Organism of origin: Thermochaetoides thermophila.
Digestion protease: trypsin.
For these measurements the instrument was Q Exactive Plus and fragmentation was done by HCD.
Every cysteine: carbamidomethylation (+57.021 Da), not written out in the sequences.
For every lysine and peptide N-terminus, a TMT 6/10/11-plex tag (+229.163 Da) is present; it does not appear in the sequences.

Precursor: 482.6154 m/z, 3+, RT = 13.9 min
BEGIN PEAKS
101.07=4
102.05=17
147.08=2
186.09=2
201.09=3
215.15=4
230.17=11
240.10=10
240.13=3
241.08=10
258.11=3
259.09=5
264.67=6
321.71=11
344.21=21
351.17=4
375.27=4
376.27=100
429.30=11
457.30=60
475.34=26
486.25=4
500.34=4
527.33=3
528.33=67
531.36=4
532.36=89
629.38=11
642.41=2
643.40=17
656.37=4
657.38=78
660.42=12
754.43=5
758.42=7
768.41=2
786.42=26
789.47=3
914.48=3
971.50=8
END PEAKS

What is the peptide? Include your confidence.
NIAEEQGVK (high)

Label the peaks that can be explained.
376.27 -> y1; 532.36 -> y3; 657.38 -> b4; 528.33 -> b3; 457.30 -> b2; 786.42 -> b5; 475.34 -> y2; 344.21 -> b1; 643.40 -> y4-17; 102.05 -> Imm-E; 660.42 -> y4; 230.17 -> cleaved tag; 429.30 -> a2; 629.38 -> a4; 240.10 -> internal EQ-18; 241.08 -> internal EE-18; 971.50 -> b7; 758.42 -> a5; 259.09 -> internal EE; 101.07 -> Imm-Q; 500.34 -> a3; 258.11 -> internal EQ; 914.48 -> b6; 201.09 -> internal AE; 789.47 -> y5; 768.41 -> b5-18; 186.09 -> internal QG; 642.41 -> y4-18

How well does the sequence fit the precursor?
The expected m/z is 482.6170, making the error -3.3 ppm.